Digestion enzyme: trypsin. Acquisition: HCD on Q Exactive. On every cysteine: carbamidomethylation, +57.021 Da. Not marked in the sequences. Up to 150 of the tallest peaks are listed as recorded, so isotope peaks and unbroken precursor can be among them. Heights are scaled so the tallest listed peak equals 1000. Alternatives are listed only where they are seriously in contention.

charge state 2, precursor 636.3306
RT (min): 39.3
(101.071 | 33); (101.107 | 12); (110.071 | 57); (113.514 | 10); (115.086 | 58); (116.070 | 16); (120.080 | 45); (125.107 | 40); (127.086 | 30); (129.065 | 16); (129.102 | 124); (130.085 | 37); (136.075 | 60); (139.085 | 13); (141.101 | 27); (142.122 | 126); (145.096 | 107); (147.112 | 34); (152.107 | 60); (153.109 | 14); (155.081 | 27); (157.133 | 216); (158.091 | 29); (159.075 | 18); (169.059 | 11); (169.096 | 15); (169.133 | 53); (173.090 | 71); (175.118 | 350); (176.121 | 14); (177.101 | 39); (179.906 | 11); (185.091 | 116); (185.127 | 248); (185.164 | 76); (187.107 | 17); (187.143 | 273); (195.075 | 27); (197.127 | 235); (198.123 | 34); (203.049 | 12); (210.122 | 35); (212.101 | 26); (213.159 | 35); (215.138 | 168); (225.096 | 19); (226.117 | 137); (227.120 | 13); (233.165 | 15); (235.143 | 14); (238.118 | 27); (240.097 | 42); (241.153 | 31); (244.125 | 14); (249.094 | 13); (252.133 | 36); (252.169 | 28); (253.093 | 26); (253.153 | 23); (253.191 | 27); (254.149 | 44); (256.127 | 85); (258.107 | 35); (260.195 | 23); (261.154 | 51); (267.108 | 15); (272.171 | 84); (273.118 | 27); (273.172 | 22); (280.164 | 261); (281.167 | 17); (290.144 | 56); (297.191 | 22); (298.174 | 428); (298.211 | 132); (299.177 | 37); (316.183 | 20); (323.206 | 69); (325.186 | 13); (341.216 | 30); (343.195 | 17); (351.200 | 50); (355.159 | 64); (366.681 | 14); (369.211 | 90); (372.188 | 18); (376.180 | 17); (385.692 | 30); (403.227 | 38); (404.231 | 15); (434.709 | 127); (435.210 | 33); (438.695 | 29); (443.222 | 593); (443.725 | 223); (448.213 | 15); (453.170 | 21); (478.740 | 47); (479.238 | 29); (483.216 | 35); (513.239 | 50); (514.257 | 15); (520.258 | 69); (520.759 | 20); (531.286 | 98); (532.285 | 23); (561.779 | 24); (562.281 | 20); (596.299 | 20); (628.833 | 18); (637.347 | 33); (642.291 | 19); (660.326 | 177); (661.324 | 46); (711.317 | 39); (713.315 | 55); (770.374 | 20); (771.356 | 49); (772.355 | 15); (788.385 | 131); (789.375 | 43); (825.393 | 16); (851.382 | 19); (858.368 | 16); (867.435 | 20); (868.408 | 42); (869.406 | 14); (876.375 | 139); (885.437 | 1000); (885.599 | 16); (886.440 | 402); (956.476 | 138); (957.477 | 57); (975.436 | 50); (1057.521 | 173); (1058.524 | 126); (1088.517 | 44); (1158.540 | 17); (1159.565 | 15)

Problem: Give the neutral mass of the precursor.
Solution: 1270.647 Da, from (m/z − 1.00728) × 2.

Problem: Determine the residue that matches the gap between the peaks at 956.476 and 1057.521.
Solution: Peak-to-peak difference 101.045; matches threonine (T), residue mass 101.048.

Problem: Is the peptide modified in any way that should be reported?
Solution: No, there is none to report.

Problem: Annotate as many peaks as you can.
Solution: 175.118 is y1 +R | 290.144 is y2 +D | 403.227 is y3 +L | 531.286 is y4 +Q | 660.326 is y5 +E | 788.385 is y6 +Q | 885.437 is y7 +P | 443.222 is y7^2+ | 956.476 is y8 +A | 478.740 is y8^2+ | 1057.521 is y9 +T | 215.138 is b2 +LT | 316.183 is b3 +T | 158.091 is y1-NH3 | 273.118 is y2-NH3 | 514.257 is y4-NH3 | 770.374 is y6-H2O | 771.356 is y6-NH3 | 385.692 is y6-H2O^2+ | 867.435 is y7-H2O | 868.408 is y7-NH3 | 434.709 is y7-NH3^2+ | 520.258 is y9-H2O^2+ | 197.127 is b2-H2O | 298.174 is b3-H2O | 369.211 is b4-H2O | 187.143 is a2 | 141.101 is internal AP-CO | 145.096 is internal TA-CO | 155.081 is internal TA-H2O | 169.096 is internal AP | 173.090 is internal TA | 198.123 is internal PQ-CO | 226.117 is internal PQ | 240.097 is internal QE-H2O | 258.107 is internal QE | 355.159 is internal PQE | 483.216 is internal PQEQ | 596.299 is internal PQEQL | 101.071 is Imm-Q | 176.121 is y1 M+1 | 227.120 is internal PQ M+1 | 299.177 is b3-H2O M+1 | 404.231 is y3 M+1 | 435.210 is y7-NH3^2+ M+1 | 443.725 is y7^2+ M+1 | 479.238 is y8^2+ M+1 | 520.759 is y9-H2O^2+ M+1 | 532.285 is y4 M+1 | 661.324 is y5 M+1 | 772.355 is y6-NH3 M+1 | 869.406 is y7-NH3 M+1 | 886.440 is y7 M+1 | 957.477 is y8 M+1 | 1058.524 is y9 M+1

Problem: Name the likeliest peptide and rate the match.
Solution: LTTAPQEQLDR (prob. 99%)

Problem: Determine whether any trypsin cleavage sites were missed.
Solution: No.

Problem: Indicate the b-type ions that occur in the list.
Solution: b2 and b3.

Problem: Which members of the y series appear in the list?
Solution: y1, y2, y3, y4, y5, y6, y7, y8 and y9.